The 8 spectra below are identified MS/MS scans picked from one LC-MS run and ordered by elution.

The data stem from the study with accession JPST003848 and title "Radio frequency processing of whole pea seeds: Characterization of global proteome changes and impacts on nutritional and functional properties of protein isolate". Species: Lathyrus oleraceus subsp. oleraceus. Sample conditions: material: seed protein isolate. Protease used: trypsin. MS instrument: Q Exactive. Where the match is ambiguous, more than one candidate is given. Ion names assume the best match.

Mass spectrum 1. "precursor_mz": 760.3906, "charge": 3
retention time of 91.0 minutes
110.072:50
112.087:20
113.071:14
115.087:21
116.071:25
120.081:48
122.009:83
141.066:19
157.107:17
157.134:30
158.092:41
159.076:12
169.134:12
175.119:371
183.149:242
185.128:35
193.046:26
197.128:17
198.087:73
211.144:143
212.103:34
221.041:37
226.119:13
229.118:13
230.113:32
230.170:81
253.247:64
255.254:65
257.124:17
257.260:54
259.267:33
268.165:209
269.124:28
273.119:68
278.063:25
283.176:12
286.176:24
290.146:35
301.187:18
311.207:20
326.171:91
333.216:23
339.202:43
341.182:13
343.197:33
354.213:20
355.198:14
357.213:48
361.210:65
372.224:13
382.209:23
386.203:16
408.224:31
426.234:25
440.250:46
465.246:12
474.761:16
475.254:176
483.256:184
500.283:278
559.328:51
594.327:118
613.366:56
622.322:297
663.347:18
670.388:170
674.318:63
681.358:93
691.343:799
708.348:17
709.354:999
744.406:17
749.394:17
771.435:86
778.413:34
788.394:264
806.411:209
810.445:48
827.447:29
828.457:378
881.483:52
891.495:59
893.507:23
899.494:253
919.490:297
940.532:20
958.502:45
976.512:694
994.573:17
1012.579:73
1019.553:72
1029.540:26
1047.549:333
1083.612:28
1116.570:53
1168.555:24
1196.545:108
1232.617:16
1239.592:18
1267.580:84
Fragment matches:
y1: 175.119
y2: 290.146
y4: 500.283
y5: 613.366
y6: 670.388
y7: 771.435
y8: 828.457
y9: 899.494
y10: 1012.579
y11: 1083.612
y12: 1232.617
b1: 361.210
b2: 475.254
b3: 622.322
b4: 709.354
b5: 806.411
b6: 919.490
b7: 976.512
b8: 1047.549
b9: 1196.545
b10: 1267.580
y1-18: 157.107
y1-17: 158.092
y2-17: 273.119
y3-17: 386.203
y4-17: 483.256
y8-18: 810.445
y9-18: 881.483
y10-18: 994.573
b4-18: 691.343
b5-18: 788.394
b7-18: 958.502
b8-18: 1029.540
a1: 333.216
a3: 594.327
a4: 681.358
a5: 778.413
a6: 891.495
a8: 1019.553
a9: 1168.555
a10: 1239.592
int. GT-18: 141.066
int. AL-28: 157.134
int. GT: 159.076
int. PL-28: 183.149
int. AL: 185.128
int. AC[+45.9877]-28: 193.046
int. PL: 211.144
int. AGT-18: 212.103
int. AC[+45.9877]: 221.041
int. ID: 229.118
int. AGT: 230.113
int. PLG: 268.165
int. GAC[+45.9877]: 278.063
int. PID: 326.171
int. PLGA: 339.202
int. LAGT: 343.197
int. SPLG: 355.198
imm R-17: 112.087
imm F: 120.081
intact tag: 230.170
Likeliest peptide: [+229.1629]-MNFSPLGAC[+45.9877]ALAGTGLPIDR, probability 90%
Species: Pisum sativum; Neutral mass: 2278.150 Da

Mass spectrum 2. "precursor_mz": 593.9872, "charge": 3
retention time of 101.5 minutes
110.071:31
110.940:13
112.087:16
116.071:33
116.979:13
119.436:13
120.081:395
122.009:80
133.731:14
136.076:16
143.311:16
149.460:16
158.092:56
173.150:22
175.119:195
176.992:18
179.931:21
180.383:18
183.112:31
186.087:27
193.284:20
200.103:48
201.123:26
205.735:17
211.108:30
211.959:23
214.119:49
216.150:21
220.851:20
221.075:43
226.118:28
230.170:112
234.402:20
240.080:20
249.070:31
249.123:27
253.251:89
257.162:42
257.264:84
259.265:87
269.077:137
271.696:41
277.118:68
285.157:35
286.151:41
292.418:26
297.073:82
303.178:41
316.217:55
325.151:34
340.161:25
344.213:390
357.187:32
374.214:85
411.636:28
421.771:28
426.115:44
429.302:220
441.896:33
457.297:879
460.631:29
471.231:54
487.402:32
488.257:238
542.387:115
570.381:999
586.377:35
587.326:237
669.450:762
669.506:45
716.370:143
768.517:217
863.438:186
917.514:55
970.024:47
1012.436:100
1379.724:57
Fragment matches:
y1: 175.119
y2: 303.178
y3: 374.214
y4: 488.257
y5: 587.326
y6: 716.370
y7: 863.438
y8: 1012.436
b1: 344.213
b2: 457.297
b3: 570.381
b4: 669.450
b5: 768.517
b6: 917.514
y1-17: 158.092
y2-17: 286.151
y3-17: 357.187
y4-17: 471.231
a1: 316.217
a2: 429.302
a3: 542.387
int. NA: 186.087
int. AQ: 200.103
int. VN: 214.119
int. VC[+45.9877]: 249.070
int. FE-28: 249.123
int. C[+45.9877]F-28: 269.077
int. FE: 277.118
int. VNA: 285.157
int. C[+45.9877]F: 297.073
int. C[+45.9877]FE: 426.115
imm R-17: 112.087
imm F: 120.081
intact tag: 230.170
Likeliest peptide: [+229.1629]-NLIVVC[+45.9877]FEVNAQR, probability 90%
Species: Pisum sativum; Neutral mass: 1778.940 Da

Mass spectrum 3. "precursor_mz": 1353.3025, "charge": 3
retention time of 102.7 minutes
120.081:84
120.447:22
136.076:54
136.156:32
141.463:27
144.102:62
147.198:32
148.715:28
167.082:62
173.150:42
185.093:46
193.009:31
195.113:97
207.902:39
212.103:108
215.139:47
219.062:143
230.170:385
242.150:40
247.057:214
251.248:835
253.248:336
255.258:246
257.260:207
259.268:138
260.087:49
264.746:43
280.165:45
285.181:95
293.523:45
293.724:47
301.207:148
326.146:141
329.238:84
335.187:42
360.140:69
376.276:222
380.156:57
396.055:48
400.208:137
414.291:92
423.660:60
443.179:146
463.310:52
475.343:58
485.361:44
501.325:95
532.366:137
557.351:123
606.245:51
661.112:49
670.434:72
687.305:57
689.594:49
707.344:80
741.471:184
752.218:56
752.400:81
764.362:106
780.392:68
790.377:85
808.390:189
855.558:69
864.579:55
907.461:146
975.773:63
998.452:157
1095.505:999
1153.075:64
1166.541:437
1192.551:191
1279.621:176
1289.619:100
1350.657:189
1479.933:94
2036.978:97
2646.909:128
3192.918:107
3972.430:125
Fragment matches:
y1: 376.276
y2: 475.343
y3: 532.366
y5: 752.400
y7: 998.452
y8: 1095.505
y9: 1192.551
y10: 1289.619
b1: 301.207
b2: 414.291
b3: 501.325
b5: 707.344
b6: 808.390
b7: 907.461
y20-17(2+): 1166.541
b6-18: 790.377
a6: 780.392
int. PNN: 326.146
int. PC[+45.9877]C[+45.9877]: 396.055
imm Y: 136.076
intact tag: 230.170
Likeliest peptide: [+229.1629]-ALSC[+45.9877]GTVSADLAPC[+45.9877]VTYLQAPNNASPPPPC[+45.9877]C[+45.9877]AGVK[+229.1629], probability 90%
Species: Pisum sativum; Neutral mass: 4056.886 Da

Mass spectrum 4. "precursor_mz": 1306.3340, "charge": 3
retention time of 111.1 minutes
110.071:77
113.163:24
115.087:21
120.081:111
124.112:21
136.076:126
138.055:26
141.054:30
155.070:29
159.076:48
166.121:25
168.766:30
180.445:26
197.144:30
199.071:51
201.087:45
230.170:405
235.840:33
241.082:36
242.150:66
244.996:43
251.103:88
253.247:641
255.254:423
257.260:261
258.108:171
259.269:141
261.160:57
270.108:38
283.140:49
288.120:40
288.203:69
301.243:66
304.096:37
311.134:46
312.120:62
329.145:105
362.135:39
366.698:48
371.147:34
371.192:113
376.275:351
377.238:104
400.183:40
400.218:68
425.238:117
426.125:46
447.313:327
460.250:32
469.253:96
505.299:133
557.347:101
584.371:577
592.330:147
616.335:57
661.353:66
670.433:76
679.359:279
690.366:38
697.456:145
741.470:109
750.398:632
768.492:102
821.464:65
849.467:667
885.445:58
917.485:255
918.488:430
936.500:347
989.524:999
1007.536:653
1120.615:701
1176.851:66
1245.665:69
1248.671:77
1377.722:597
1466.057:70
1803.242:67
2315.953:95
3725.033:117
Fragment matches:
y1: 376.275
y2: 447.313
y3: 584.371
y4: 697.456
y5: 768.492
y6: 917.485
y9: 1245.665
b1: 377.238
b2: 505.299
b3: 592.330
b4: 679.359
b5: 750.398
b6: 849.467
b7: 936.500
b8: 1007.536
b9: 1120.615
b10: 1248.671
b11: 1377.722
b4-18: 661.353
b7-18: 918.488
b8-18: 989.524
int. SA: 159.076
int. EA: 201.087
int. LQ: 242.150
int. SY: 251.103
int. QE: 258.108
int. LF: 261.160
int. AES-18: 270.108
int. AES: 288.120
int. QEA-18: 311.134
int. QEA: 329.145
int. LQE: 371.192
int. QEAA: 400.183
int. SALQ: 400.218
imm H: 110.071
imm F: 120.081
imm Y: 136.076
intact tag: 230.170
Likeliest peptide: [+229.1629]-FQSSAVSALQEAAESYLVGLFEDTNLC[+45.9877]AIHAK[+229.1629], probability 90%
Species: Pisum sativum; Neutral mass: 3915.980 Da

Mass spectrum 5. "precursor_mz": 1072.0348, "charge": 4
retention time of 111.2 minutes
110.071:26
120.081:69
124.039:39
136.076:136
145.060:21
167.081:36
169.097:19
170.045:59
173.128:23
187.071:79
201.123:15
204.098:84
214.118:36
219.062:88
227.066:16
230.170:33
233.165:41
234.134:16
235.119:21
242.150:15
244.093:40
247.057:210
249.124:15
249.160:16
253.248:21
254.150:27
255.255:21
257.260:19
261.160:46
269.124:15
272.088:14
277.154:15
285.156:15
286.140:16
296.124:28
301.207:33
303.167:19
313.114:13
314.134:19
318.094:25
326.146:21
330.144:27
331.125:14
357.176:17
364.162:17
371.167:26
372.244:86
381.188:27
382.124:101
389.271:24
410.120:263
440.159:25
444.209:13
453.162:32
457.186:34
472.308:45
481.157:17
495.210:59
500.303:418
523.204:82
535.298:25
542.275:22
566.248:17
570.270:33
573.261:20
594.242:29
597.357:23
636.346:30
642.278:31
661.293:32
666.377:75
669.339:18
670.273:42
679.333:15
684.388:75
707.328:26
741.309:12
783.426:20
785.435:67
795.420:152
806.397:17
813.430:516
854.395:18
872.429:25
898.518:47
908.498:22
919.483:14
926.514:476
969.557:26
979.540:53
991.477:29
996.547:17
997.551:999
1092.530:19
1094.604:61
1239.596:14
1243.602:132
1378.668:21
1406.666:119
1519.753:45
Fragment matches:
y2: 204.098
y3: 303.167
y9: 872.429
b1: 301.207
b2: 372.244
b3: 500.303
b4: 597.357
b5: 684.388
b6: 813.430
b7: 926.514
b8: 997.551
b9: 1094.604
b10: 1243.602
b11: 1406.666
b12: 1519.753
y2-17: 187.071
y3-18: 285.156
y3-17: 286.140
b5-18: 666.377
b6-18: 795.420
b7-18: 908.498
b8-18: 979.540
a3: 472.308
a6: 785.435
a7: 898.518
a8: 969.557
a11: 1378.668
int. AP: 169.097
int. SL-28: 173.128
int. SL: 201.123
int. VN: 214.118
int. PC[+45.9877]-28: 219.062
int. LF-28: 233.165
int. HP: 235.119
int. LQ: 242.150
int. QD: 244.093
int. PC[+45.9877]: 247.057
int. FT: 249.124
int. YL-28: 249.160
int. LF: 261.160
int. PNG: 269.124
int. YL: 277.154
int. PSE-18: 296.124
int. QDS-18: 313.114
int. PSE: 314.134
int. APC[+45.9877]: 318.094
int. PNGG: 326.146
int. QDS: 331.125
int. LQD: 357.176
int. PC[+45.9877]Y: 410.120
int. SLQD: 444.209
int. DSSY: 453.162
int. PNGGM: 457.186
int. APC[+45.9877]Y: 481.157
int. PC[+45.9877]YL: 523.204
int. PNGGMI: 570.270
int. PC[+45.9877]YLF: 670.273
imm H: 110.071
imm F: 120.081
imm Y: 136.076
intact tag: 230.170
Likeliest peptide: [+229.1629]-AAQPSEIAPC[+45.9877]YLFLASLQDSSYFTGQVLHPNGGMIVNA, probability 90%
Species: Pisum sativum; Neutral mass: 4284.110 Da

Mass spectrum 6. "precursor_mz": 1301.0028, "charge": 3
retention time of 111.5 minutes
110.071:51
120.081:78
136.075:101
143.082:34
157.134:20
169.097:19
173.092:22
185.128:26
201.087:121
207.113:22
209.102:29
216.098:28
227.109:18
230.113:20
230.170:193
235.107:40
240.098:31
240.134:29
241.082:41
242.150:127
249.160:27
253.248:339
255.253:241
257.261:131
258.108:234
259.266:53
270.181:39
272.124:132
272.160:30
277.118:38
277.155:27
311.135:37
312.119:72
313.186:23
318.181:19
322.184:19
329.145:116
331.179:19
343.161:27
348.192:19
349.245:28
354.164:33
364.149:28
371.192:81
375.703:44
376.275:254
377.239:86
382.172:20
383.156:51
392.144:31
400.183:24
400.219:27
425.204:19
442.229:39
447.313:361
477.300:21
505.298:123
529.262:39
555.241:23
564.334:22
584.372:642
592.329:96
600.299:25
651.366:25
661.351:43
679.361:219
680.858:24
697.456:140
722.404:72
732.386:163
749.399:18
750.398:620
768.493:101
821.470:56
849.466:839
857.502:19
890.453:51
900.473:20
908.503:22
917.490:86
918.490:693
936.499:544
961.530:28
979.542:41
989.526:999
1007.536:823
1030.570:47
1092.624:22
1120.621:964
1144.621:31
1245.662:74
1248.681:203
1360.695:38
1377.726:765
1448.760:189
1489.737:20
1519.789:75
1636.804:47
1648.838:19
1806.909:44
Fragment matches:
y1: 376.275
y2: 447.313
y3: 584.372
y4: 697.456
y5: 768.493
y6: 917.490
y7: 1030.570
y8: 1144.621
y9: 1245.662
y10: 1360.695
y11: 1489.737
y12: 1636.804
y14: 1806.909
b1: 377.239
b2: 505.298
b3: 592.329
b4: 679.361
b5: 750.398
b6: 849.466
b7: 936.499
b8: 1007.536
b9: 1120.621
b10: 1248.681
b11: 1377.726
b12: 1448.760
b13: 1519.789
b14: 1648.838
b4-18: 661.351
b5-18: 732.386
b7-18: 918.490
b8-18: 989.526
a1: 349.245
a2: 477.300
a3: 564.334
a4: 651.366
a5: 722.404
a6: 821.470
a7: 908.503
a8: 979.542
a9: 1092.624
int. AA: 143.082
int. AL-28: 157.134
int. EA-28: 173.092
int. AL: 185.128
int. EA: 201.087
int. AY-28: 207.113
int. HA: 209.102
int. QS: 216.098
int. QE-28: 230.113
int. AY: 235.107
int. QE-18: 240.098
int. LQ: 242.150
int. YL-28: 249.160
int. QE: 258.108
int. LVG: 270.181
int. EAA: 272.124
int. SAL: 272.160
int. FE: 277.118
int. YL: 277.155
int. QEA-18: 311.135
int. ALQ: 313.186
int. GLF: 318.181
int. QEA: 329.145
int. AAEA: 343.161
int. AYL: 348.192
int. EAY: 364.149
int. LQE: 371.192
int. FED: 392.144
int. QEAA: 400.183
int. SALQ: 400.219
int. ALQE: 442.229
imm H: 110.071
imm F: 120.081
imm Y: 136.075
intact tag: 230.170
Likeliest peptide: [+229.1629]-FQSSAVSALQEAAEAYLVGLFEDTNLC[+45.9877]AIHAK[+229.1629], probability 90%
Neutral mass: 3899.987 Da

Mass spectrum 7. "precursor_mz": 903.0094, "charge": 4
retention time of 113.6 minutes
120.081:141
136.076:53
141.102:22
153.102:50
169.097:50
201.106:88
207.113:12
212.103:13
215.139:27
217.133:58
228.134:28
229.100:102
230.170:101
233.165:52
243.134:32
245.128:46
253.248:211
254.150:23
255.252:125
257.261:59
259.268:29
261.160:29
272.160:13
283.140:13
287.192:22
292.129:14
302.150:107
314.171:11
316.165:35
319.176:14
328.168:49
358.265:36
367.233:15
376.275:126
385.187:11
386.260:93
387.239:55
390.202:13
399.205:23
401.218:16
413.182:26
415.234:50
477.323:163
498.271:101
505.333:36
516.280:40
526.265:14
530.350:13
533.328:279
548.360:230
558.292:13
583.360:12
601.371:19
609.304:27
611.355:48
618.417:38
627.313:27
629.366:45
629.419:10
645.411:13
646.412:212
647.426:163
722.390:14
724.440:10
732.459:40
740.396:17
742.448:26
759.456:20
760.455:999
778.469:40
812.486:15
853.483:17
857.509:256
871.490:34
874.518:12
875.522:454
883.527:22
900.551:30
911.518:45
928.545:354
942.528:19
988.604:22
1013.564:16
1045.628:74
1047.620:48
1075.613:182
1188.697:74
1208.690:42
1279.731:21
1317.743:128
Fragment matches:
y1: 376.275
y2: 477.323
y3: 548.360
y4: 647.426
y5: 778.469
y6: 875.522
y7: 988.604
y8: 1045.628
y9: 1208.690
y10: 1279.731
b1: 287.192
b2: 386.260
b3: 533.328
b4: 646.412
b5: 760.455
b6: 857.509
b7: 928.545
b8: 1075.613
b9: 1188.697
b10: 1317.743
y3-18: 530.350
y4-18: 629.419
b5-18: 742.448
b7-17: 911.518
a2: 358.265
a3: 505.333
a4: 618.417
a5: 732.459
a7: 900.551
a8: 1047.620
int. PA-28: 141.102
int. PA: 169.097
int. PM-28: 201.106
int. NP: 212.103
int. LT: 215.139
int. PF-28: 217.133
int. IN: 228.134
int. PM: 229.100
int. FI-28: 233.165
int. IE: 243.134
int. PF: 245.128
int. GLT-18: 254.150
int. FI: 261.160
int. GLT: 272.160
int. NPA: 283.140
int. AYG: 292.129
int. PFG: 302.150
int. IEA: 314.171
int. PAF: 316.165
int. PMV: 328.168
int. FIE: 390.202
int. GLPM: 399.205
int. PFGL: 415.234
int. PFGLT: 516.280
int. PAFIE: 558.292
int. PFGLTL: 629.366
imm F: 120.081
imm Y: 136.076
intact tag: 230.170
Likeliest peptide: [TMT6plex]-GVFINPAFIEPFGLTLIEAAAYGLPMVATK[TMT6plex], probability 99%
Mass error: -1.4 ppm; Species: Pisum sativum; Neutral mass: 3608.008 Da; Order taken from the database: P11-A20

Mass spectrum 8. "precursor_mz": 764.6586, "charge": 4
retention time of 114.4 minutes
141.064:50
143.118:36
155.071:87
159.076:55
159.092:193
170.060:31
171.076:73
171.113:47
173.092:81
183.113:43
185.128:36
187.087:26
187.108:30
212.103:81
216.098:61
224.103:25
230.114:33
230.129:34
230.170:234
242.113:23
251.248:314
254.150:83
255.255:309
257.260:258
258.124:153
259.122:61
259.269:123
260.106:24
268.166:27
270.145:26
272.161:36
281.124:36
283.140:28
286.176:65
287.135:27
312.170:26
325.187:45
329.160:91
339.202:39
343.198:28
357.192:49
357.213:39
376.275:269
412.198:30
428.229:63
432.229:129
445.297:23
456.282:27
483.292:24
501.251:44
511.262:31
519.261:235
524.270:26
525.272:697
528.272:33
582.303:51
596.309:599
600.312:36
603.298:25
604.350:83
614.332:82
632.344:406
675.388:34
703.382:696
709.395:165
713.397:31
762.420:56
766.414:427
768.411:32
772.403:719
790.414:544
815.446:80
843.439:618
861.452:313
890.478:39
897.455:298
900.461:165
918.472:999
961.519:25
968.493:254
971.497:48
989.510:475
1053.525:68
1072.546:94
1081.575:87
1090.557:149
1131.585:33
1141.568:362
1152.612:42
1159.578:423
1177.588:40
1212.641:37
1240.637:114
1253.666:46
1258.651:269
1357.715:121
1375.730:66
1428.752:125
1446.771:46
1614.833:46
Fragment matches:
y1: 376.275
y2: 525.272
y3: 596.309
y4: 709.395
y5: 766.414
y6: 897.455
y7: 968.493
y8: 1081.575
y9: 1152.612
y10: 1253.666
y15(2+): 890.478
y23(2+): 1212.641
b2: 432.229
b3: 519.261
b4: 632.344
b5: 703.382
b6: 790.414
b7: 861.452
b8: 918.472
b9: 989.510
b10: 1090.557
b11: 1177.588
b13: 1375.730
b14: 1446.771
b3-18: 501.251
b4-18: 614.332
b6-18: 772.403
b7-18: 843.439
b8-18: 900.461
b9-18: 971.497
b10-18: 1072.546
b11-18: 1159.578
b12-18: 1258.651
b13-18: 1357.715
b14-18: 1428.752
b15-18: 1614.833
a4: 604.350
a5: 675.388
a6: 762.420
a9: 961.519
int. AS-18: 141.064
int. VA-28: 143.118
int. AS: 159.076
int. VA: 171.113
int. AT: 173.092
int. LA: 185.128
int. SV: 187.108
int. ASA-18: 212.103
int. SAG: 216.098
int. ASA: 230.114
int. AW-28: 230.129
int. SLA-18: 254.150
int. AW: 258.124
int. AMG: 260.106
int. SVV-18: 268.166
int. SLA: 272.161
int. SVV: 286.176
int. ASAG: 287.135
int. AWA: 329.160
int. LASA: 343.198
int. VAW: 357.192
int. SVVA: 357.213
int. VAWA: 428.229
imm W: 159.092
intact tag: 230.170
Likeliest peptide: [+229.1629]-SDSLASAGATSVVAWAVTALAMGLAC[+45.9877]K[+229.1629], probability 90%
Species: Pisum sativum; Neutral mass: 3054.605 Da